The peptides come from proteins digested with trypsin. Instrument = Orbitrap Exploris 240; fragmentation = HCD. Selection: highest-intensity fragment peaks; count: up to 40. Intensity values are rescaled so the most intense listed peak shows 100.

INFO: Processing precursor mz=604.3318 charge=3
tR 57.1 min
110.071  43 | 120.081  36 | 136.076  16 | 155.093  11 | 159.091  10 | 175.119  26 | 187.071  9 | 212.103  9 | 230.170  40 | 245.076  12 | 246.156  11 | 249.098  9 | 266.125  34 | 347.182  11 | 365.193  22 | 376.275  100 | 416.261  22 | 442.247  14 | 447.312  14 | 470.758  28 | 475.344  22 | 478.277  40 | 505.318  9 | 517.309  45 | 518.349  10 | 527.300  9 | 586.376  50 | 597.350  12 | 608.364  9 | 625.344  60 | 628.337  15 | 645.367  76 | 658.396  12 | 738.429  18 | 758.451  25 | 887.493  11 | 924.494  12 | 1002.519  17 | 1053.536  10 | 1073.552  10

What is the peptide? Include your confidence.
HQVLFIADEIQTGLAR
Certainty: confident
Other possibilities: -

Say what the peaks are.
110.071: H immonium; 120.081: F immonium; 175.119: y1; 187.071: int(AD); 245.076: int(DE); 246.156: y2; 249.098: b2-NH3; 266.125: b2; 347.182: b3-H2O; 365.193: b3; 416.261: y4; 478.277: b4; 517.309: y5; 597.350: a5; 625.344: b5; 628.337: y6-NH3; 645.367: y6; 738.429: b6; 758.451: y7; 887.493: y8; 924.494: b8; 1002.519: y9; 1053.536: b9; 1073.552: y10

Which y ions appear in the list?
y1, y2, y4, y5, y6, y7, y8, y9 and y10.